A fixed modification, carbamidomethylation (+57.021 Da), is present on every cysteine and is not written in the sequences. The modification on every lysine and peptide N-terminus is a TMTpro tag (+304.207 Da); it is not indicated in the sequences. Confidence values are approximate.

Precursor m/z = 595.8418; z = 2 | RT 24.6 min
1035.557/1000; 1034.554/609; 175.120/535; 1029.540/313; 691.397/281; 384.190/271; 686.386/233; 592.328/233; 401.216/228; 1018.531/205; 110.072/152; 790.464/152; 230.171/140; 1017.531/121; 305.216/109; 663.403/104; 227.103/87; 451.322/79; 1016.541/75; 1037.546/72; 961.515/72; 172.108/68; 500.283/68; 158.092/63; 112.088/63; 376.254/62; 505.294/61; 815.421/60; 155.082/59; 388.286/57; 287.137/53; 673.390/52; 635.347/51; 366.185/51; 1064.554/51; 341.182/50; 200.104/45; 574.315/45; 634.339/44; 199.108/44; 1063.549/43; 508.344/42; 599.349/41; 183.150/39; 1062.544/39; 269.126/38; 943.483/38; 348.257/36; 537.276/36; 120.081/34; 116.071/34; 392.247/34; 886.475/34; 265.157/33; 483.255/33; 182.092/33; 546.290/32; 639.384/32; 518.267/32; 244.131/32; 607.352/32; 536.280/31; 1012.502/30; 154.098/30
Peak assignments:
175.12	y1
401.22	y3
500.28	y4
599.35	y5
686.39	y6
815.42	y7
376.25	b1
505.29	b2
592.33	b3
691.40	b4
790.46	b5
158.09	y1-NH3
287.14	y2-NH3
384.19	y3-NH3
483.26	y4-NH3
574.32	b3-H2O
673.39	b4-H2O
348.26	a1
663.40	a4
112.09	immonium R-NH3
305.22	tag ion
Hits:
- AESVVPER - high
Theoretical neutral mass: 1189.6627 Da | Mass error: +5.3 ppm | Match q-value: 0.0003 | From protein: Diphosphomevalonate decarboxylase (Mvd, Q99JF5) | Protein's organism: Mus musculus

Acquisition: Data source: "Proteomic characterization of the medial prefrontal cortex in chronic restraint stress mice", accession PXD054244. This one is from Mus musculus. Sample details: material: medial prefrontal cortex. Protease for the digest: trypsin. Note that the instrument was Orbitrap Fusion Lumos.